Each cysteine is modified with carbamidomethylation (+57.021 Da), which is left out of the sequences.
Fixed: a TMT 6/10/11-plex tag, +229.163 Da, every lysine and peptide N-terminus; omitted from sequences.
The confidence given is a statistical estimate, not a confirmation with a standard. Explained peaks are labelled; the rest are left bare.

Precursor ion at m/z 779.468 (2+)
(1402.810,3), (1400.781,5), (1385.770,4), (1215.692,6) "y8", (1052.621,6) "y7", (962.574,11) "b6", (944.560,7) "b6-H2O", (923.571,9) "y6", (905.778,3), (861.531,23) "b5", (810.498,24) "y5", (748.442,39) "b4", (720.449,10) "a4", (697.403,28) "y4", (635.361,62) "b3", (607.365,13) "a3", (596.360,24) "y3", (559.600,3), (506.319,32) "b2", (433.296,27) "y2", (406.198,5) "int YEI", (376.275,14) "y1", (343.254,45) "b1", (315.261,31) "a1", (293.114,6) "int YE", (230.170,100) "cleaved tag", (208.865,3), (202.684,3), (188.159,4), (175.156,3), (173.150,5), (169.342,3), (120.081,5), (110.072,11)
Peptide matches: {"LYEIITYGK": "99%"}
Formula: C69[13C]8H122N12[15N]2O19; Monoisotopic mass: 1556.9220 Da; Explained intensity: 91%; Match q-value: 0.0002; Protein match: Tyrosine-protein kinase FRK (FRK, P42685); Residues: 423-431; Measured neutral mass: 1556.921 Da; Residues the ladder does not order: none

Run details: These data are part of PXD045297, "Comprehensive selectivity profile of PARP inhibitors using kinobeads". Source organism: Homo sapiens. Sample details: material: lysate mix of HEK293, K-562, HepG2 cells and placenta; method: kinobeads pull-down, TMT labelled. The peptides result from digestion with trypsin.